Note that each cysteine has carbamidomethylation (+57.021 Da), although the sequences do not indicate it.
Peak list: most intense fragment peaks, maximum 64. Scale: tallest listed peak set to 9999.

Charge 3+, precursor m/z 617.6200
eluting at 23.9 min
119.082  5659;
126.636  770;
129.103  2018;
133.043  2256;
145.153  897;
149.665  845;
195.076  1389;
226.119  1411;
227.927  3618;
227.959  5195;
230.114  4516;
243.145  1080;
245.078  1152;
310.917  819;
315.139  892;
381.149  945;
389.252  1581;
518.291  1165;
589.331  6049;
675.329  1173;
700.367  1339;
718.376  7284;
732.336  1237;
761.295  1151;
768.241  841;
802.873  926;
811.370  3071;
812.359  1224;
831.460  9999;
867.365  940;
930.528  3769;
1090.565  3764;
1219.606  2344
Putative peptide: TQGTDEECVLEAENKK
How sure: confident, 99%
Modifications: only the fixed ones
Elemental formula: C74H123N21O32S
Precursor mass error: +1.0 ppm
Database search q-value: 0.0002
Observed mass: 1849.838 Da
Order not fixed by the main ion series: T1-Q2, G3-T4, D5-E6, N14-K16
Peak identities: 389.252 y3, 518.291 y4, 589.331 y5, 718.376 y6, 831.460 y7, 930.528 y8, 1090.565 y9, 1219.606 y10, 732.336 y12²⁺, 811.370 y14²⁺, 230.114 b2, 761.295 b7, 129.103 y1-H2O, 700.367 y6-H2O, 243.145 internal NK, 245.078 internal DE, 133.043 imm C(cam)

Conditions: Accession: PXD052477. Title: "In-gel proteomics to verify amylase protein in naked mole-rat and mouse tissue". The study covers Mus musculus and Heterocephalus glaber. Sample conditions: extract: in-gel tryptic digest. Enzyme used for proteolysis: trypsin. Acquisition: HCD on Orbitrap Exploris 480.